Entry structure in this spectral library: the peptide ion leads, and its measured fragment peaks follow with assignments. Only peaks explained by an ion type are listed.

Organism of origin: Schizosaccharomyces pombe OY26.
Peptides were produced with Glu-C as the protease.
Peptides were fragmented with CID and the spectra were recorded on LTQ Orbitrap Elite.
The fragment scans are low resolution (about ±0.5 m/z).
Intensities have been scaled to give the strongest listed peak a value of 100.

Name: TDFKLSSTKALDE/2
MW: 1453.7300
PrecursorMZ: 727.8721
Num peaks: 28
262.96 14 y2
447.40 8 y4
475.19 12 b4-NH3
492.28 10 b4
546.34 31 y10 2+
575.30 19 y5
587.41 42 b5-H2O
596.95 18 b11 2+
605.37 53 b5
606.29 17 b5 iso1
620.03 94 y11 2+
654.62 73 b12 2+
674.45 8 b6-H2O
676.34 20 y6
692.38 26 b6
763.39 28 y7
764.33 7 y7 iso1
832.46 9 y8-H2O
850.43 100 y8
851.40 38 y8 iso1
880.39 11 b8
963.50 94 y9
964.51 34 y9 iso1
1008.59 15 b9
1091.64 25 y10
1092.80 9 y10 iso1
1192.74 19 b11
1193.74 9 b11 iso1
Estimated confidence: 99%

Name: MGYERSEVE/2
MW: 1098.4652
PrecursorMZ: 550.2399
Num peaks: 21
189.18 8 b2
247.05 27 y2
324.05 6 a3
334.12 45 b3-H2O
427.29 31 b7 2+
456.14 19 y7 2+
476.76 50 b8 2+
481.24 8 b4
601.33 7 y5-H2O
619.28 24 y5 or b5-H2O
637.26 18 b5
638.31 8 b5 iso1
748.32 46 y6
749.29 11 y6 iso1
853.33 98 b7
854.36 39 b7 iso1
911.36 28 y7
952.46 100 b8
953.59 48 b8 iso1
968.41 53 y8
969.42 19 y8 iso1
Estimated confidence: 99%

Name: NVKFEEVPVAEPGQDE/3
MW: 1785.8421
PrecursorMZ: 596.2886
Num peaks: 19
262.96 22 y2
471.26 7 b4-H2O
472.27 21 b8 2+ or b4-NH3
521.68 15 b9 2+
527.16 7 y5-H2O
528.19 14 y5-NH3
545.19 85 y5
546.34 16 y5 iso1
557.27 22 b10 2+
621.90 49 b11 2+
674.27 18 y6
675.39 8 y6 iso1
745.13 26 y7
747.31 25 b6
762.96 61 b14 2+
820.48 47 b15 2+
846.34 100 b7
847.34 14 b7 iso1
941.36 24 y9
Estimated confidence: 99%